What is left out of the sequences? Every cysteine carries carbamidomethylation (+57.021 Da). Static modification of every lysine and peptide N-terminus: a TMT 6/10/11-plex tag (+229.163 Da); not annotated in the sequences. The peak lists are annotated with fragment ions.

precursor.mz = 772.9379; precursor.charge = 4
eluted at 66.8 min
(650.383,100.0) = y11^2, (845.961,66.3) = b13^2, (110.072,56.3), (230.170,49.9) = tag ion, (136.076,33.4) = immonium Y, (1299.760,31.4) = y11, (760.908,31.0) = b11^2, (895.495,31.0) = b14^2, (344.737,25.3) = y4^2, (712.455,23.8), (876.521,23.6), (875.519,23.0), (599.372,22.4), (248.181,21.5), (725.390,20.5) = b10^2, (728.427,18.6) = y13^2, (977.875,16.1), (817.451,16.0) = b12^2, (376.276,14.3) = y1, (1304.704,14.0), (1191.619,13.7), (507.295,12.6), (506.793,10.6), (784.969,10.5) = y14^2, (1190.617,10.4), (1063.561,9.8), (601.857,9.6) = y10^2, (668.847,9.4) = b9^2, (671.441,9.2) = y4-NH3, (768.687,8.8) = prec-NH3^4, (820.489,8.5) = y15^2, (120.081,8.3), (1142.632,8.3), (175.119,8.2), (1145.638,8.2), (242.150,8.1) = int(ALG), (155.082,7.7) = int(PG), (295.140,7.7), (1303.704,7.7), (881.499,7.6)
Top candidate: CLNGLRETYLALGVPGASVAEGVRK
How sure: fairly high, 90%
Runners-up: none
Molecular formula: C130[13C]8H232N36[15N]2O39S
Calculated monoisotopic mass: 3087.7269 Da
Precursor mass error: -1.4 ppm
Share of listed intensity explained: 62%
Order not shown by the fragments: C1-Y9, G16-E21, G22-R24
Probably mixed in: LQQIYHLQLQERPSFVS, 3+, precursor 772.43. Ions: b3 (599.372) | b4 (712.455) | b5 (875.519) | y10 (1190.617) | y11 (1303.704)

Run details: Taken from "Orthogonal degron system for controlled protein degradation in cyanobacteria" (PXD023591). The specimen is from Synechococcus elongatus PCC 7942 = FACHB-805. Recorded for this sample: strain: PCC 7942; method: TMT labelling, nanoLC-MS/MS Q Exactive HF-X, HCD DDA; mixed conditions: uninduced, 2 h induced, 4 h induced degron system (3 replicates each). The enzyme used for digestion was trypsin.